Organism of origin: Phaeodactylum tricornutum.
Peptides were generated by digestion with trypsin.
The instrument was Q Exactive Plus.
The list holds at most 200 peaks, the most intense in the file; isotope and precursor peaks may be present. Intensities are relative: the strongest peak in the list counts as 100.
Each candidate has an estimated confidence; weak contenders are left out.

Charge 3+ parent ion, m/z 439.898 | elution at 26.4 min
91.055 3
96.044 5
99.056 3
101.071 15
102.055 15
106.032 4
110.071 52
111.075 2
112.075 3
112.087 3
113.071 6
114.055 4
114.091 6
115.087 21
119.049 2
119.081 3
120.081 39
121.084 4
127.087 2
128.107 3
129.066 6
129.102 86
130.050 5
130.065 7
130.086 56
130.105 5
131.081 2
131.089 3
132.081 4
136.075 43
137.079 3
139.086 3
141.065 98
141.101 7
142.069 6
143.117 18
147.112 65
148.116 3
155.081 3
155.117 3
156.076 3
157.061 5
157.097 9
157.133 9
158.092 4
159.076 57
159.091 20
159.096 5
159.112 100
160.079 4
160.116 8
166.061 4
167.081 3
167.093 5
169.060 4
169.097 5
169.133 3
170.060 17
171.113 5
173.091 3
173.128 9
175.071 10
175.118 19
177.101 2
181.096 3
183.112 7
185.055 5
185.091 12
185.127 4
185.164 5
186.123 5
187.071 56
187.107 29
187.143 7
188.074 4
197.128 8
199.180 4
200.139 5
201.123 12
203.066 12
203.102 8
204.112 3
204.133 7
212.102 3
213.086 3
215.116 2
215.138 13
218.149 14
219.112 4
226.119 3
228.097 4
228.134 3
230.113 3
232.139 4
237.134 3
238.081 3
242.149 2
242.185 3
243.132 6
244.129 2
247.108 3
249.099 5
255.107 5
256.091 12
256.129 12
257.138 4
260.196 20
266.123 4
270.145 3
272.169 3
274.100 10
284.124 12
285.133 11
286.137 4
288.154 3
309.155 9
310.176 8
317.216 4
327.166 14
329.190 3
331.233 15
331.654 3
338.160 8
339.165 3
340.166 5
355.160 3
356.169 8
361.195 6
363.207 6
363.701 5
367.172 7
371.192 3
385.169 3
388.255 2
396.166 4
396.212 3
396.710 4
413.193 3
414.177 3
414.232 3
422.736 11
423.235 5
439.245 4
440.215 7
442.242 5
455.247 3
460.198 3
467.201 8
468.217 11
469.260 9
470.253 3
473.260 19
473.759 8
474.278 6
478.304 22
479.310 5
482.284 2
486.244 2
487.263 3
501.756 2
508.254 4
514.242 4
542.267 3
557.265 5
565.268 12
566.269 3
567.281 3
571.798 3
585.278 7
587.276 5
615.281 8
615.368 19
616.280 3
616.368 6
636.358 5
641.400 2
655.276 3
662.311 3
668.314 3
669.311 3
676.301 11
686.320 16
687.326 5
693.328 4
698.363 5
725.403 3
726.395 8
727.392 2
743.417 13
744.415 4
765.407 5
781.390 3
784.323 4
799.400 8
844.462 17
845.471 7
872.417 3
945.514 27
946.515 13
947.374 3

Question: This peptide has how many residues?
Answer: 12 amino acid residues.

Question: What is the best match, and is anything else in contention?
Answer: ADSVTTQHFALK, 0.99

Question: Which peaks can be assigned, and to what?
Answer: 101.071 is imm Q, 110.071 is imm H, 111.075 is imm H iso1, 120.081 is imm F, 121.084 is imm F iso1, 129.102 is y1-H2O, 130.086 is y1-NH3, 131.089 is y1-NH3 iso1, 147.112 is y1, 148.116 is y1 iso1, 159.076 is a2, 169.060 is b2-H2O, 187.071 is b2, 188.074 is b2 iso1, 242.185 is y2-H2O, 256.091 is b3-H2O, 260.196 is y2, 270.145 is internal SVT-H2O, 274.100 is b3, 288.154 is internal SVT, 331.233 is y3, 355.160 is b4-H2O, 356.169 is internal HFA, 363.701 is y6-NH3++, 367.172 is internal TQH, 413.193 is internal QHF, 422.736 is y7++, 423.235 is y7++ iso1, 468.217 is internal TTQH, 473.260 is y8++, 473.759 is y8++ iso1, 478.304 is y4, 479.310 is y4 iso1, 514.242 is internal TQHF, 726.395 is y6-NH3, 743.417 is y6, 744.415 is y6 iso1, 844.462 is y7, 845.471 is y7 iso1, 945.514 is y8, 946.515 is y8 iso1

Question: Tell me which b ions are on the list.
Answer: b2 and b3.

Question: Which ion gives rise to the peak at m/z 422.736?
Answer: The ion y7++ accounts for m/z 422.736: the last 7 residues (TQHFALK), charge 2+.